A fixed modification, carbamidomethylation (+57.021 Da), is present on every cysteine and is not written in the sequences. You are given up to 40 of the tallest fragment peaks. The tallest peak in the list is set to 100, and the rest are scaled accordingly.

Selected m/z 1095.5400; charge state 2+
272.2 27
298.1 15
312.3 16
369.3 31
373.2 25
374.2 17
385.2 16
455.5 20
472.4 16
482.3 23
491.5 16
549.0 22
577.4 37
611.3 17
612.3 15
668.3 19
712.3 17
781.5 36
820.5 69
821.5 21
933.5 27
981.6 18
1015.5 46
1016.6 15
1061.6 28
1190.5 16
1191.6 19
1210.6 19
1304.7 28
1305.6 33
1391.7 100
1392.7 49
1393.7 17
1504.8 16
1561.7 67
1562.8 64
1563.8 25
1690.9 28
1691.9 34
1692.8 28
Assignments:
m/z 272.2: y2 +PR
m/z 373.2: y3 +T
m/z 577.4: y5 +GF
m/z 820.5: y7 +NE
m/z 933.5: y8 +I
m/z 1061.6: y9 +Q
m/z 1190.5: y10 +E
m/z 1304.7: y11 +N
m/z 1391.7: y12 +S
m/z 1504.8: y13 +L
m/z 1561.7: y14 +G
m/z 1690.9: y15 +E
m/z 312.3: b3-H2O
m/z 369.3: b4-H2O
m/z 482.3: b5-H2O
m/z 611.3: b6-H2O
m/z 668.3: b7-H2O
m/z 472.4: a5
m/z 781.5: b8-H2O or y14++
m/z 821.5: y7 isotope
m/z 1392.7: y12 isotope
m/z 1562.8: y14 isotope
m/z 1691.9: y15 isotope
ID: ESIGLEGLSNEQINEGFTPR (99%)
PTMs: none
Formula: C93H148N26O35
Bond coverage: 12 of 19
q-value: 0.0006
Stretches of unproven order: E1-L5, N14-E15, G16-F17, P19-R20

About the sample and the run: Pooled cell aggregates bead-beaten, 30 kDa filter washed, FASP with DTT/iodoacetamide and trypsin; nanoLC C18 30 min gradient, Orbitrap Fusion Lumos positive ESI data-dependent acquisition, label-free. Conditions of this sample: organism: enrichment culture (Acetobacterium wieringae and Comamonas sp.); material: cells; medium: H2/bicarbonate minimal medium; treatment: isoprene; time: 10 days. The digestion used trypsin. Spectra from Orbitrap Fusion Lumos, fragmentation method HCD. MS2 resolution: low (0.5 m/z tolerance).